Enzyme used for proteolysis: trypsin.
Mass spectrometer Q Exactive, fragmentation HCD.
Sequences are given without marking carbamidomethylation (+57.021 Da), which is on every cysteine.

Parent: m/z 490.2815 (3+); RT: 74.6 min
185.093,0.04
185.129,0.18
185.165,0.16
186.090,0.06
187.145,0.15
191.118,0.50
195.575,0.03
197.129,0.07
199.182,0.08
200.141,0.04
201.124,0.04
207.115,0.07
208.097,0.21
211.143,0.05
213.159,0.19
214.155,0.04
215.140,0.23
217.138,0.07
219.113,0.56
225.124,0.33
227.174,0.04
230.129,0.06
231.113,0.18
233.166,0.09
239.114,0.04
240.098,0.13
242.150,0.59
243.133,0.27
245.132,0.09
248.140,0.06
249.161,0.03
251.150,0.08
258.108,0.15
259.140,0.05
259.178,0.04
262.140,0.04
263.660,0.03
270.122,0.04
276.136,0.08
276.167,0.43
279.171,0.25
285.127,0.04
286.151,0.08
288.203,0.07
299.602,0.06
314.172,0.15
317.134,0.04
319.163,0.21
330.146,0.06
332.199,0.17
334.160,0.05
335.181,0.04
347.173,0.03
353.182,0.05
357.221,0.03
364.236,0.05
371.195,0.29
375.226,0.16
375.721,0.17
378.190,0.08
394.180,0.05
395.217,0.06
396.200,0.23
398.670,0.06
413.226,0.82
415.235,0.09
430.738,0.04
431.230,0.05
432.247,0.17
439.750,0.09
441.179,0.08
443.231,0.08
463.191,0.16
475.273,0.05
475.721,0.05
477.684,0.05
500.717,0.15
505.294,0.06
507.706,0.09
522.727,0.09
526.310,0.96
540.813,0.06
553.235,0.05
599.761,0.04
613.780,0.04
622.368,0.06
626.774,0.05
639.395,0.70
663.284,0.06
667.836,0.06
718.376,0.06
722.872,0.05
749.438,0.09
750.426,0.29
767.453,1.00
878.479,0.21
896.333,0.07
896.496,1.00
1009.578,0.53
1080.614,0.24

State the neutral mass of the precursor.
It comes to 1467.823 Da, via (m/z − 1.00728) × 3.

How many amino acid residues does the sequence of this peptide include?
Length: 12 residues.

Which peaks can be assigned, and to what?
276.167 (y2 +TR); 413.226 (y3 +H); 207.115 (y3(2+)); 526.310 (y4 +L); 263.660 (y4(2+)); 639.395 (y5 +L); 767.453 (y6 +Q); 896.496 (y7 +E); 1009.578 (y8 +L); 505.294 (y8(2+)); 1080.614 (y9 +A); 540.813 (y9(2+)); 242.150 (b2 +LQ); 259.140 (y2-NH3); 395.217 (y3-H2O); 396.200 (y3-NH3); 622.368 (y5-NH3); 749.438 (y6-H2O); 750.426 (y6-NH3); 375.226 (y6-H2O(2+)); 375.721 (y6-NH3(2+)); 878.479 (y7-H2O); 439.750 (y7-H2O(2+)); 225.124 (b2-NH3); 443.231 (b4-NH3); 214.155 (a2); 185.129 (internal-AL); 191.118 (internal-FA-CO); 199.182 (internal-LL-CO); 215.140 (internal-LE-CO); 219.113 (internal-FA); 227.174 (internal-LL); 239.114 (internal-HT); 240.098 (internal-EQ-H2O); 243.133 (internal-LE); 248.140 (internal-QF-CO); 251.150 (internal-LH); 258.108 (internal-EQ); 276.136 (internal-QF); 314.172 (internal-ALE); 332.199 (internal-FAL); 347.173 (internal-QFA); 353.182 (internal-LEQ-H2O); 364.236 (internal-LLH); 371.195 (internal-LEQ)

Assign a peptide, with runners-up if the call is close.
LQFALEQLLHTR - 0.99